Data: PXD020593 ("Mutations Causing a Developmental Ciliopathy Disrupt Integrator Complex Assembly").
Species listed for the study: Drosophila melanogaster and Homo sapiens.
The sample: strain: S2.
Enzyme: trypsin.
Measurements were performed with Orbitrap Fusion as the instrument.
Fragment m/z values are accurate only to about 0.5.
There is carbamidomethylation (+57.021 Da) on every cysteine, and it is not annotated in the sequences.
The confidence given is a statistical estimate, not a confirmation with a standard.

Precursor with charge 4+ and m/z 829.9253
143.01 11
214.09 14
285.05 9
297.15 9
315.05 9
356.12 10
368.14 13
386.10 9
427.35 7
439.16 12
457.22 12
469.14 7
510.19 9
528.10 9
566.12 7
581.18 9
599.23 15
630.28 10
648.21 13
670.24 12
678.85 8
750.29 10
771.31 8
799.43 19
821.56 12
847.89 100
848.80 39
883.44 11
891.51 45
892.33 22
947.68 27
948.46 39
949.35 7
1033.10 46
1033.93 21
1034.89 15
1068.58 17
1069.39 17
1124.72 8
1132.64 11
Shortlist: {"AAATAAAAAIAAQQAGILSPGPSPAHHHEPTTSSR": "near certain, 99%"}
Mods: none; Elemental formula: C141H226N46O47; Precursor mass error: +0.4 ppm; Intensity explained: 67%; Residues the ladder does not order: I10-Q13, G16-I17, G21-S23, P24-E29, P30-R35
Ions assigned: y6 at 648.21, y12(2+) at 678.85, y15(2+) at 799.43, y16(2+) at 847.89, y17(2+) at 891.51, y18(2+) at 948.46, y20(2+) at 1033.10, y21(2+) at 1068.58, y22(2+) at 1132.64, b2 at 143.01, b3 at 214.09, b4 at 315.05, b5 at 386.10, b6 at 457.22, b7 at 528.10, b8 at 599.23, b9 at 670.24, b4-18 at 297.15, b5-18 at 368.14, b6-18 at 439.16, b7-18 at 510.19, b8-18 at 581.18, b26-18(2+) at 1124.72, y6-18 or y11(2+) at 630.28